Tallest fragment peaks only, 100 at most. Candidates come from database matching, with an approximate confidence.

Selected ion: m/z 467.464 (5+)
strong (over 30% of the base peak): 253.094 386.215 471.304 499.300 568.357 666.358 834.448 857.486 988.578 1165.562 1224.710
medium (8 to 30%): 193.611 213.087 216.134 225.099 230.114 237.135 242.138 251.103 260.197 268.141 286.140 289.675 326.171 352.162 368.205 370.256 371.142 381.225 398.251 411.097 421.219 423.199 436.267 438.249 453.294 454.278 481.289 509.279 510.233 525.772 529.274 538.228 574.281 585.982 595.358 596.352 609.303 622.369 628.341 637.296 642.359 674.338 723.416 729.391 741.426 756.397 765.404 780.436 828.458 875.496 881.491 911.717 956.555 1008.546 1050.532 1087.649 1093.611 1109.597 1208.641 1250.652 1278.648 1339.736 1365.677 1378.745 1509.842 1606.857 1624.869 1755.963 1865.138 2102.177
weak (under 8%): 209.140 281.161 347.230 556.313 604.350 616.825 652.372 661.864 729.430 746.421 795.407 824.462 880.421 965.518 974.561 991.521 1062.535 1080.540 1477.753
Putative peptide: TQRLPLDGIDHVSIRGDLSKL
Chance of being right: 0.95
Modifications: none; Calculated mass: 2332.2863 Da; Protein match: Galectin (lec-5, G5EFI4); Species: Caenorhabditis elegans; Residues whose order the peaks leave open: T1-Q2, S13-L18, K20-L21
Assigned peaks: {"y2": 260.197, "y3": 347.230, "y9": 988.578, "y10": 1087.649, "y11": 1224.710, "y12": 1339.736, "y14": 1509.842, "y15": 1624.869, "b2": 230.114, "b3": 386.215, "b3++": 193.611, "b4": 499.300, "b5": 596.352, "b7": 824.462, "b8": 881.491, "b10": 1109.597, "y11-NH3++": 604.350, "y12-NH3++": 661.864, "y14-H2O++": 746.421, "y15-H2O": 1606.857, "b2-NH3": 213.087, "b3-H2O": 368.205, "b4-H2O": 481.289, "b5-H2O++": 289.675, "a4": 471.304, "a5": 568.357, "LDG internal": 286.140, "PLD internal": 326.171, "DHV internal": 352.162, "QRL internal": 398.251, "GIDH internal": 423.199}

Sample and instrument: The sample was taken from Caenorhabditis elegans. Sample conditions: strain: syp-4::ha(ie29); gfp::cosa-1(meIs8); genotype: HA-tagged SYP-4, GFP-tagged COSA-1; material: meiotic nuclei from germline; time: young adult (48 hours after L1); medium: peptone-enriched nematode growth medium with E. coli OP50; treatment: bait: anti-HA antibody (SYP-4::HA); extract: anti-HA immunoprecipitation, in-gel digestion. Proteolysis was carried out with chymotrypsin.